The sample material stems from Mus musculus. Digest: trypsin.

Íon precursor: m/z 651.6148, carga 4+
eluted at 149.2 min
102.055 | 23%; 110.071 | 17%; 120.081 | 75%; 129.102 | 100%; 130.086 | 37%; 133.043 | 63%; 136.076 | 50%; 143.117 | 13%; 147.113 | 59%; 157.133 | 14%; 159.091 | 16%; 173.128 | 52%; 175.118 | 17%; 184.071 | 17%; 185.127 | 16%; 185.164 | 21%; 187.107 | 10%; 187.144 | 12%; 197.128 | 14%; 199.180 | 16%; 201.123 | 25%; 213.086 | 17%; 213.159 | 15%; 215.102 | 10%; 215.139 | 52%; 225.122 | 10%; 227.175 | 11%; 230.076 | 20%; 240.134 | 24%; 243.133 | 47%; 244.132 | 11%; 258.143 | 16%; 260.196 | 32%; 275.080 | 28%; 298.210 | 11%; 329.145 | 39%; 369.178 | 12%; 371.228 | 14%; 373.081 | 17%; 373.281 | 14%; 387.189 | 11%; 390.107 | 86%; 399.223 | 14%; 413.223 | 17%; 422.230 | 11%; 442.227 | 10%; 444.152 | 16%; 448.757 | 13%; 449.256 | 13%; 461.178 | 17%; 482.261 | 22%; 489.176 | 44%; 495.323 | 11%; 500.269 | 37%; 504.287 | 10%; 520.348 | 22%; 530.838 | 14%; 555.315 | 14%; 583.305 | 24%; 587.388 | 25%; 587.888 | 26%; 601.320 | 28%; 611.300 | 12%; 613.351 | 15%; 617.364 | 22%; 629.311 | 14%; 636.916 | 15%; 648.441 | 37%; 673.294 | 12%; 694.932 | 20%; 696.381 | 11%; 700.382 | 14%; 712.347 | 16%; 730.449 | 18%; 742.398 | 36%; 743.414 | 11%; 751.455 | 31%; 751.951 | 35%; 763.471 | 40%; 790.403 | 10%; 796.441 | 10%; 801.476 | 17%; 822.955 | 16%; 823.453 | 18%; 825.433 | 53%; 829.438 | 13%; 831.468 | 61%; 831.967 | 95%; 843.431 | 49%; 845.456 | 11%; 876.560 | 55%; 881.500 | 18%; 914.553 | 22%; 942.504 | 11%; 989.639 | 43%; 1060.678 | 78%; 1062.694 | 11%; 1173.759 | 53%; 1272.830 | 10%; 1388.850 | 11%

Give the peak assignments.
102.055 = immonium E; 120.081 = immonium F; 129.102 = y1-H2O; 130.086 = y1-NH3; 133.043 = immonium C(cam); 147.113 = y1; 157.133 = internal LA-CO; 173.128 = internal TV-CO; 185.127 = internal LA; 185.164 = internal VL-CO; 187.107 = internal DV-CO; 187.144 = y3 2+; 199.180 = internal LL-CO; 201.123 = internal TV; 213.159 = internal VL; 215.102 = internal DV; 215.139 = a2; 225.122 = b2-H2O; 227.175 = internal LL; 230.076 = internal ND; 240.134 = internal EK-H2O; 243.133 = b2; 258.143 = internal EK; 260.196 = y2; 275.080 = internal C[Carbamidomethyl]N; 298.210 = internal LAL; 329.145 = internal NDV; 369.178 = internal EKE-H2O; 371.228 = b3; 373.281 = y3; 387.189 = internal EKE; 390.107 = internal C[Carbamidomethyl]ND; 399.223 = internal DVLA; 413.223 = b7-H2O 2+; 422.230 = b7 2+; 442.227 = internal NDVL; 482.261 = b4-H2O; 489.176 = internal VC[Carbamidomethyl]ND; 495.323 = y8 2+; 500.269 = b4; 520.348 = y4; 530.838 = y9 2+; 587.388 = y10 2+; 587.888 = y10 2+ 13C; 613.351 = b5; 636.916 = y11 2+; 648.441 = y5; 742.398 = b6; 751.455 = y13 2+; 751.951 = y13 2+ 13C; 763.471 = y6; 822.955 = y14-NH3 2+; 823.453 = y14-NH3 2+ 13C; 825.433 = b7-H2O; 831.468 = y14 2+; 831.967 = y14 2+ 13C; 876.560 = y7; 942.504 = b8; 989.639 = y8; 1060.678 = y9; 1173.759 = y10; 1272.830 = y11

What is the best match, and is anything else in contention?
IEKELETVC[Carbamidomethyl]NDVLALLDKFLIK
Assignment confidence: near certain
Could also be: none

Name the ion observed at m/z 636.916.
The ion at m/z 636.916 is y11 2+, corresponding to the last 11 residues (VLALLDKFLIK), charge 2+.

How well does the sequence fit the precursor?
By calculation the m/z is 651.6146, which means an error of +0.4 ppm.